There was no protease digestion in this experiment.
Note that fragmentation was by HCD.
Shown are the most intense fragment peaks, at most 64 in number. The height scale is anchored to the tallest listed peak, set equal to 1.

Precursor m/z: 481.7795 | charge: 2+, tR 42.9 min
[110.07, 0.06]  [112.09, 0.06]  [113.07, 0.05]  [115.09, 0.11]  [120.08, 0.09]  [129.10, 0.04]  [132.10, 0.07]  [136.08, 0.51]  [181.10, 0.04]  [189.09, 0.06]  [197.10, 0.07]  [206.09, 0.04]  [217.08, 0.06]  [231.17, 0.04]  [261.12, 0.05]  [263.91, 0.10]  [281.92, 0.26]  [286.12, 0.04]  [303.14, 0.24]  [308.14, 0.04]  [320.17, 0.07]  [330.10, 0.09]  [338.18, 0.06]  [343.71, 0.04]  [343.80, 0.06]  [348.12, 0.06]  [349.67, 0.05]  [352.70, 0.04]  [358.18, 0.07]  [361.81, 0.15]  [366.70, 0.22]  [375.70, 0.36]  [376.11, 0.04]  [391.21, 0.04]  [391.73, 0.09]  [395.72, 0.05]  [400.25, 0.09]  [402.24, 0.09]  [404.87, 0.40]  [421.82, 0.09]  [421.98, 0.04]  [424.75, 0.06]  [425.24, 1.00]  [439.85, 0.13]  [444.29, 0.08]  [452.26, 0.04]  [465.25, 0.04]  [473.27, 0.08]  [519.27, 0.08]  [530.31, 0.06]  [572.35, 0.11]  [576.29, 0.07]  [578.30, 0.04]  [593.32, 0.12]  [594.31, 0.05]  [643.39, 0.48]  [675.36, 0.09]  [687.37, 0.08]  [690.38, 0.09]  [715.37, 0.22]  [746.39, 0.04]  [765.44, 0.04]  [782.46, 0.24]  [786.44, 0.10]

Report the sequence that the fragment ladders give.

Given a precursor m/z of 481.7795 and a charge of 2+, the neutral mass equals 961.544 Da.

The y series is read from the C-terminus and starts from water plus a proton (19.018):
y1 132.10: +113.08 = L/I
y2 231.17: +99.07 = V
y4 444.29: +213.12 = a gap (could be G + R, or N + V, in either order)
y5 572.35: +128.06 = Q
y6 643.39: +71.04 = A
End of the y ladder to MH+: 319.16 = a gap (could be R + Y, in either order)

The b ladder begins at 1.007 (a proton) and is read from the N-terminus:
b2 320.17: +319.16 = a gap (could be R + Y, in either order)
b3 391.21: +71.04 = A
b4 519.27: +128.06 = Q
b5 576.29: +57.02 = G
Difference between MH+ less water and the last b ion: 368.25 = an unassigned stretch

The complement of y 231.17 lies 156.10 from b 576.29: R

The steps fix [319.16 Da]AQGRVL, where a mass stands for residues that they leave open. L stands for leucine or isoleucine, which have the same mass.

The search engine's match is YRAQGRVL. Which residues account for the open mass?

The gap of 319.16 is YR, calculated 319.164.
Whole peptide: calculated 961.546 Da, measured 961.544.

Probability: 0.99
Fragment assignments:
imm R-NH3: 112.09
y1: 132.10
imm Y: 136.08
y2: 231.17
b2-NH3: 303.14
b2: 320.17
b6-NH3++: 358.18
b6++: 366.70
b3: 391.21
y7-NH3++: 391.73
y7++: 400.25
y4: 444.29
prec-NH3++: 473.27
b4: 519.27
y5: 572.35
b5: 576.29
y6: 643.39
b6-NH3: 715.37
y7-NH3: 782.46